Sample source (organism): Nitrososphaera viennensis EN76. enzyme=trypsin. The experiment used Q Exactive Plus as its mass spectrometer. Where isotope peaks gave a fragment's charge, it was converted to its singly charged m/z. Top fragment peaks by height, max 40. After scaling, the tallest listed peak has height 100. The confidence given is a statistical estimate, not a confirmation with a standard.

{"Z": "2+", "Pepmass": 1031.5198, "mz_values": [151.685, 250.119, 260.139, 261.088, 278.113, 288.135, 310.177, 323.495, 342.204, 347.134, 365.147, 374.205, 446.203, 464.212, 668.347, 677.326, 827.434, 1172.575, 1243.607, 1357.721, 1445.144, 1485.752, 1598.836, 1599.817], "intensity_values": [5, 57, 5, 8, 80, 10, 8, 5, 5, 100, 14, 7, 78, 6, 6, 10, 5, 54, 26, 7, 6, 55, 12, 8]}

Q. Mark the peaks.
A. 310.177: y2, 668.347: y5, 1172.575: y9, 1243.607: y10, 1485.752: y12, 1598.836: y13, 278.113: b2, 365.147: b3, 464.212: b4, 261.088: b2-NH3, 347.134: b3-H2O, 446.203: b4-H2O, 250.119: a2, 260.139: internal-TW-CO, 288.135: internal-TW, 342.204: internal-VIE

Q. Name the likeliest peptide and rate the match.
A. NYSVIEIAPLYMATWKY (99%)

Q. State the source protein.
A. Putative FMN-binding pyridoxamine 5'-phosphate oxidase (NVIE_007130, A0A060HP30), residues 134 to 150.

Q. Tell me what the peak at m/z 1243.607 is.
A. Ion: y10. m/z: 1243.607. Corresponds to the last 10 residues (APLYMATWKY), charge 1+.